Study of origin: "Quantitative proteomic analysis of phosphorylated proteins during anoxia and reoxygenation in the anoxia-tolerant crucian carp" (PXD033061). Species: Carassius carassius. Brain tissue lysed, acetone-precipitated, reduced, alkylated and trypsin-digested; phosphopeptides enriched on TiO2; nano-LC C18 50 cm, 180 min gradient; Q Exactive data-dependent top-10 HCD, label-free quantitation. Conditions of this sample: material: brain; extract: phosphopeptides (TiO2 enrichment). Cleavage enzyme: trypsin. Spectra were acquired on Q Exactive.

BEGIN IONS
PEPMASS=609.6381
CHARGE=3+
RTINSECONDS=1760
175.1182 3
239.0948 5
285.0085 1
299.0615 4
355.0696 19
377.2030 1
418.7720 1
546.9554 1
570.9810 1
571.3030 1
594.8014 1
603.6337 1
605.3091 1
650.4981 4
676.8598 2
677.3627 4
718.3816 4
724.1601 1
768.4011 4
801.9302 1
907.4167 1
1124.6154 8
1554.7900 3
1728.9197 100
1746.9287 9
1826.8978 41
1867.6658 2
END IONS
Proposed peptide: RHT(ph)LDSLRPVGGPADR (90%)
Modifications: phosphorylation on T3
Chemical formula: C73H124N27O26P
Precursor mass error: -1.3 ppm
Share of listed intensity explained: 30%
From protein: SLIT-ROBO Rho GTPase-activating protein 3-like isoform X1 (LOC113069112, A0A6P6MNA3)
Order taken from the database: R1-T3, L4-D5, S6-R8, P9-D15
Fragment matches:
175.1182,y1
377.2030,b3-H3PO4
603.6337,precursor-H2O^3
605.3091,b5-H3PO4
676.8598,y13^2
718.3816,y14-H3PO4^2
768.4011,y8
1124.6154,y11
1554.7900,b15-H3PO4
1826.8978,precursor